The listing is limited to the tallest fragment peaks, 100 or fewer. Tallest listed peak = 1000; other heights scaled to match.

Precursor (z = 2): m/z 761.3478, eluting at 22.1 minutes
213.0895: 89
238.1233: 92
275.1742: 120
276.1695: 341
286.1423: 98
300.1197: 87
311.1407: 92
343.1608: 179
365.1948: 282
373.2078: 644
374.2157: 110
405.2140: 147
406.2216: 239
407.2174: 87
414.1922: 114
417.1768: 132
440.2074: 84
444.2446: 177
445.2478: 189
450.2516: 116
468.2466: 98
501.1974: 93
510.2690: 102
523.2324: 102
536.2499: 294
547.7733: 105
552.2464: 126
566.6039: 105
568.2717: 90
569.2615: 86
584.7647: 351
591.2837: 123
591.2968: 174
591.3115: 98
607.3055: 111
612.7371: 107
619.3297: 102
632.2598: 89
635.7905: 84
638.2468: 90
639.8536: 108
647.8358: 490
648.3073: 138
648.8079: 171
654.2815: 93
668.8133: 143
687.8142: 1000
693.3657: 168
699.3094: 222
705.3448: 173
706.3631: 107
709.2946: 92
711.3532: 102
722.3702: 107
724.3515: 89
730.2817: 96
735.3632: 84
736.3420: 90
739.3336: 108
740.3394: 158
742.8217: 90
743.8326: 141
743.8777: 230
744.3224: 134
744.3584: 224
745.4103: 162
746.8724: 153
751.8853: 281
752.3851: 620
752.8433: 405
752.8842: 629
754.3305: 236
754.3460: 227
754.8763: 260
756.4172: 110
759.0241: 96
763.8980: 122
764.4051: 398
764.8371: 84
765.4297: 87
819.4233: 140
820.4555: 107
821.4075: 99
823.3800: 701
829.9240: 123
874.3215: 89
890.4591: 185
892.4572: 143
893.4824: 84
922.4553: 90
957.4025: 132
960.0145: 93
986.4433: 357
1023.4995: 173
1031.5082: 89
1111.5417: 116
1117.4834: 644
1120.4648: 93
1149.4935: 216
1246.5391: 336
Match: FKEMYSEYAPEK [0.99]
Modified residues: none
Formula: C70H100N14O22S
Error: -3.1 ppm
Explained intensity: 32%
Bonds covered: 10 of 11
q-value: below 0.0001
Peak assignments:
687.8142	y11++
823.3800	y7
373.2078	y3
1117.4834	y9
752.8433	p-NH3++
986.4433	y8
276.1695	b2
1246.5391	b10
536.2499	b4
699.3094	b5
1149.4935	b9
444.2446	y4
405.2140	b3
552.2464	int(KEMY)
607.3055	y5
736.3420	y6

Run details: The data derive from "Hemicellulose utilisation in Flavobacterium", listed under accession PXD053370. Species sampled: Flavobacterium sp. F52. Recorded for this sample: strain: DSM2064 (UW101); material: whole cells; medium: minimal A medium with xyloglucan. Protease: trypsin. The mass spectrometer used for acquisition was Orbitrap Fusion.